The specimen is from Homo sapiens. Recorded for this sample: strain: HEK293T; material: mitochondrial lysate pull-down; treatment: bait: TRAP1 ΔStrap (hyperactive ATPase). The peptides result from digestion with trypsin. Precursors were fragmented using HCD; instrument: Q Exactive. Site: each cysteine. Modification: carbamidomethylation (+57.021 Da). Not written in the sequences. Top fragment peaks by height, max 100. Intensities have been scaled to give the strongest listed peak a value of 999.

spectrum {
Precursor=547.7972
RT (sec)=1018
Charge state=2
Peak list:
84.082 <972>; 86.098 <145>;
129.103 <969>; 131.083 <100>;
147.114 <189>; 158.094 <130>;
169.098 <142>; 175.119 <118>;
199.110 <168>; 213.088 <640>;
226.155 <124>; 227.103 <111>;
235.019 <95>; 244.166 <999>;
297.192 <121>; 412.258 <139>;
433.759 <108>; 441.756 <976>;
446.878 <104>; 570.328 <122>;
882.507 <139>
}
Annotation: 244.166 y2 | 441.756 y9++ | 84.082 imm. K-NH3 | 129.103 y1-H2O | 213.088 b2 | 147.114 y1 | 169.098 internal AP | 412.258 y4 | 882.507 y9 | 226.155 y2-H2O | 570.328 y6 | 297.192 y3-H2O
Candidate peptides:
1) PDPSKSAPAPK	0.99
PTMs: none
Monoisotopic mass: 1093.5768 Da
Mass error: +2.8 ppm
Bonds covered: 5 of 10
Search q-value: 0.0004
From protein: Histone H2B type 3-B (H2BC26, Q8N257)
Residues: 2-12
Taxon: Homo sapiens
Precursor neutral mass: 1093.580 Da
Order not fixed by the main ion series: P1-D2, P3-K5, S6-A7, P8-A9